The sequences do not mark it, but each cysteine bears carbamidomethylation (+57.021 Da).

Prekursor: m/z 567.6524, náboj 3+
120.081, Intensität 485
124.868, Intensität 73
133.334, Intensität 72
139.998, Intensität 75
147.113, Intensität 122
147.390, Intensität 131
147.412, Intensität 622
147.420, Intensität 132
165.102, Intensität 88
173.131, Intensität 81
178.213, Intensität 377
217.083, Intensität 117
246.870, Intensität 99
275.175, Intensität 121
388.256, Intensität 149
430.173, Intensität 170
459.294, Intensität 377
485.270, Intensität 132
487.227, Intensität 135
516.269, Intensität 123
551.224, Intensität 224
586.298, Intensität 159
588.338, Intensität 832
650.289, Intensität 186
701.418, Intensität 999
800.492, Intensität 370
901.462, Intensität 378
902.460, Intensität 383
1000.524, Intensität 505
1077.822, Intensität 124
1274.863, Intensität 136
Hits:
1. KNELLSSEVIEALQK (0.99)
Formula: C74H129N19O26 | Monoisotopic mass: 1699.9356 Da | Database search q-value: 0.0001 | From protein: Protein-lysine N-methyltransferase SMYD4 (LOC113491641, A0A7E5V8A6) | Residues: 575-589
Ion assignments: 147.113 [y(1)]; 217.083 [internal SE]; 275.175 [y(2)]; 388.256 [y(3)]; 459.294 [y(4)]; 485.270 [b(4)]; 588.338 [y(5)]; 701.418 [y(6)]; 800.492 [y(7)]; 901.462 [b(8)]; 902.460 [b(8) 13C]; 1000.524 [b(9)]

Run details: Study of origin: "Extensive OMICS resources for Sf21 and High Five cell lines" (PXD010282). Species in the dataset: Spodoptera frugiperda and Trichoplusia ni. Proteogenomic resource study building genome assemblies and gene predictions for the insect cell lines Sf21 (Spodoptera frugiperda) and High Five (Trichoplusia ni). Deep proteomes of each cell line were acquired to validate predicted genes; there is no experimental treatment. Experimental condition: strain: High Five; material: cells; extract: tryptic peptides, high pH reversed-phase prefractionated; method: MaxQuant Andromeda peak list, HCD FTMS. The proteins were cleaved with trypsin. Fragment peaks have been charge-reduced to 1+ wherever their charge could be determined.